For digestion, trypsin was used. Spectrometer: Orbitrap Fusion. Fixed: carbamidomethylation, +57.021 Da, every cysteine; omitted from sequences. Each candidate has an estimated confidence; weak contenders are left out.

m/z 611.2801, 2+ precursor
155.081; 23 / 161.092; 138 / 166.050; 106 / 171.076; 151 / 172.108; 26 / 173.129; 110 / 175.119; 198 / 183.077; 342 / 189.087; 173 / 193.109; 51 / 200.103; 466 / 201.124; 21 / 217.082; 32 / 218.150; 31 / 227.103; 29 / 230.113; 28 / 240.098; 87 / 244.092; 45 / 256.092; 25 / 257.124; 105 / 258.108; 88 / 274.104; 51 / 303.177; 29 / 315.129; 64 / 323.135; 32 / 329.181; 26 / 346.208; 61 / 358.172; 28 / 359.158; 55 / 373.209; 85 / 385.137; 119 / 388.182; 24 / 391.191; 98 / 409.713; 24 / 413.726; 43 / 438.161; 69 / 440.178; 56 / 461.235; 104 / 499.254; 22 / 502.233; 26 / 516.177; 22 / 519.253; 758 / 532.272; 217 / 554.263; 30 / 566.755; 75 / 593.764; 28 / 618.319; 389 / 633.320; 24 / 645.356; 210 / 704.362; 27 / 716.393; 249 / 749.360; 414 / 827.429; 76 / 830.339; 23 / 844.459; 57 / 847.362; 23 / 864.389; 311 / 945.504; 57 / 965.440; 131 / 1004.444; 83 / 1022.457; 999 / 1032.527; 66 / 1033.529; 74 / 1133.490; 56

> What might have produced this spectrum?
1. AQGTDMVGASER: very high, 99%

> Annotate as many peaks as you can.
175.119 (y1), 391.191 (y3), 519.253 (y5), 618.319 (y6), 749.360 (y7), 864.389 (y8), 965.440 (y9), 1022.457 (y10), 200.103 (b2), 257.124 (b3), 358.172 (b4), 847.362 (y8-NH3), 1004.444 (y10-H2O), 1133.490 (y11-NH3), 566.755 (y11-H2O++), 183.077 (b2-NH3), 240.098 (b3-NH3), 172.108 (a2), 189.087 (int(TD-CO)), 217.082 (int(TD)), 256.092 (int(GTD-H2O)), 274.104 (int(GTD))